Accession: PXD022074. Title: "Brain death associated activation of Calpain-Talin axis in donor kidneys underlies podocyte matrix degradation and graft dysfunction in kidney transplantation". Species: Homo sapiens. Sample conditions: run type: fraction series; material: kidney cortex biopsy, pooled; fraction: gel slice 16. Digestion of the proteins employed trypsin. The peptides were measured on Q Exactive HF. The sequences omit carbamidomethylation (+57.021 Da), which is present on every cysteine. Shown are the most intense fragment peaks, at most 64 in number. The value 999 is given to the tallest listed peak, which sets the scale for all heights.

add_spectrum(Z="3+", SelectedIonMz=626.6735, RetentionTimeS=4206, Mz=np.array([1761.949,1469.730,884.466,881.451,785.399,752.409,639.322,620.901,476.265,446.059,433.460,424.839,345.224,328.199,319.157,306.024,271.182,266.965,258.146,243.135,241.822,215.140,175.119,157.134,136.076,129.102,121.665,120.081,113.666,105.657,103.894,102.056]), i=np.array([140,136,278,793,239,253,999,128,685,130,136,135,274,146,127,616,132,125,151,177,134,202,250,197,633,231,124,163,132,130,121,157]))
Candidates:
* AIEKIDDVLELYMGIR 99%
Formula: C84H140N20O26S
Calculated monoisotopic mass: 1876.9968 Da
Precursor mass error: +1.0 ppm
Share of listed intensity explained: 66%
Cleavages seen: 8 of 15
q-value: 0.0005
Ion assignments: 175.119 [y1 +R], 345.224 [y3 +GI], 476.265 [y4 +M], 639.322 [y5 +Y], 752.409 [y6 +L], 881.451 [y7 +E], 785.399 [b7], 884.466 [b8 +V], 328.199 [y3-17], 157.134 [a2], 215.140 [internal-IE-28], 243.135 [internal-IE], 258.146 [internal-EK], 102.056 [immonium E], 136.076 [immonium Y]